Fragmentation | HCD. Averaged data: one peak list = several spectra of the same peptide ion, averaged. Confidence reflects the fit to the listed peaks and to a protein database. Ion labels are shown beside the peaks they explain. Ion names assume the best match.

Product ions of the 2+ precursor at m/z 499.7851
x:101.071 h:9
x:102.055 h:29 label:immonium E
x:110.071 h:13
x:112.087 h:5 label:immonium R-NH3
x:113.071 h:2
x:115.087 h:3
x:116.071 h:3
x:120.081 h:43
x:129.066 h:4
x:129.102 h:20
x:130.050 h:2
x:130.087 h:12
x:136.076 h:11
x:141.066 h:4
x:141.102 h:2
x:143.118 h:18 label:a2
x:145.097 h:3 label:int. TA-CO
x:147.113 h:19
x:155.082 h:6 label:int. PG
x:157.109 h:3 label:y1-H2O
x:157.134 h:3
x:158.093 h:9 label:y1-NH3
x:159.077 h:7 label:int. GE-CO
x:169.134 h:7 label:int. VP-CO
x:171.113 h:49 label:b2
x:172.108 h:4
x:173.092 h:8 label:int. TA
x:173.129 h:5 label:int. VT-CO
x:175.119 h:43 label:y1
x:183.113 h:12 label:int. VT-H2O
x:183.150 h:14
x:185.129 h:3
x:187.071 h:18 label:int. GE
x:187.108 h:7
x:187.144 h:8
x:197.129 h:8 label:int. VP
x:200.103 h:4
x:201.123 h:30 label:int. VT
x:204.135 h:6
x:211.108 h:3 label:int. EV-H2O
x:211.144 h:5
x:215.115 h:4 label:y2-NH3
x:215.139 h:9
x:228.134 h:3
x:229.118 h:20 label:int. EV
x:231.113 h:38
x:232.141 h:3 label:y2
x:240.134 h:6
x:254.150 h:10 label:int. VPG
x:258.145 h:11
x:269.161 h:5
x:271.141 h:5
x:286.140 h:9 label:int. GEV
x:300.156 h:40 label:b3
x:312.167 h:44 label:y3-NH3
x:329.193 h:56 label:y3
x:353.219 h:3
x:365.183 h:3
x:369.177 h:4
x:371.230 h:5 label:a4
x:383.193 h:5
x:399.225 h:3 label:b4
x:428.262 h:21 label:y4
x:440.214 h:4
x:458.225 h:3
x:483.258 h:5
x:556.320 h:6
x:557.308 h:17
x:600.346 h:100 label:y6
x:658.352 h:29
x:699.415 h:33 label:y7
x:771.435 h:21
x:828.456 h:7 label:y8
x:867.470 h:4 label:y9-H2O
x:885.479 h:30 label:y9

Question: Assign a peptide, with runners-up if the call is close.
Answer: LGEVTAVPGR
Match probability: 99%
Also possible: -

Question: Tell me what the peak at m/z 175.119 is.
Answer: Ion y1 is the peak at m/z 175.119: the last residue (R), charge 1+.

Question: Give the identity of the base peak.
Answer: m/z 600.346 is labelled y6, which refers to the last 6 residues (TAVPGR), charge 1+.

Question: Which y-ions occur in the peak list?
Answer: y1, y2, y3, y4, y6, y7, y8 and y9.